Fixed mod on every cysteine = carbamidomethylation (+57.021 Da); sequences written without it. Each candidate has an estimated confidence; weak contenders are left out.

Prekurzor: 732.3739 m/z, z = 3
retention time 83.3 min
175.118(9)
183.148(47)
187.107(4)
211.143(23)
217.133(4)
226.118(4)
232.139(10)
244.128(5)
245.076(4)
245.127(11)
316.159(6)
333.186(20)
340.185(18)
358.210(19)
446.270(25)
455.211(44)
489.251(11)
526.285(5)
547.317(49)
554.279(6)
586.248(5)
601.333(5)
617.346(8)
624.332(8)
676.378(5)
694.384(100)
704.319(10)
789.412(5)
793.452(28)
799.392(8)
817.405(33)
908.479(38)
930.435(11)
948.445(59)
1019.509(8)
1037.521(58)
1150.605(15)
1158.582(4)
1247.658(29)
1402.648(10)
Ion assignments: y1 +R = 175.118 | y2 +G = 232.139 | y3 +T = 333.186 | y4 +I = 446.270 | y5 +T = 547.317 | y6 +F = 694.384 | y7 +V = 793.452 | y8 +D = 908.479 | y9 +E = 1037.521 | y10 +I = 1150.605 | y11 +P = 1247.658 | y11 2+ = 624.332 | b6 = 704.319 | b7 +L = 817.405 | b8 +M = 948.445 | b10 +PI = 1158.582 | b12 +ED = 1402.648 | y3-NH3 = 316.159 | y6-H2O = 676.378 | y9-H2O = 1019.509 | b7-H2O = 799.392 | b8-H2O = 930.435 | a7 = 789.412 | int(PI-CO) = 183.148 | int(PI) = 211.143 | int(PF-CO) = 217.133 | int(DK) = 244.128 | int(ED) = 245.076 | int(PF) = 245.127 | int(PIE) = 340.185 | int(PFL) = 358.210 | int(PIED) = 455.211 | int(PFLM) = 489.251 | int(PIEDV) = 554.279
Ranking:
  DTDKPFLMPIEDVFTITGR [confident]
Mods: none; Formula: C99H155N23O31S; Monoisotopic mass: 2194.0980 Da; Cleavages seen: 13 of 18; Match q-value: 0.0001; Precursor neutral mass: 2194.100 Da

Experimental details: Species sampled: Moorella thermoacetica ATCC 39073. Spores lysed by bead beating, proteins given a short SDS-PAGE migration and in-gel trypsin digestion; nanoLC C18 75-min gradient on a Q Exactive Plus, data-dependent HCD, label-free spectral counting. Sample conditions: strain: ATCC 39073; material: spores; treatment: sporulation at 55 °C; medium: meat liver agar; extract: total spore protein extract. Cleaved with trypsin. How were the spectra acquired? On Exactive Plus, using HCD.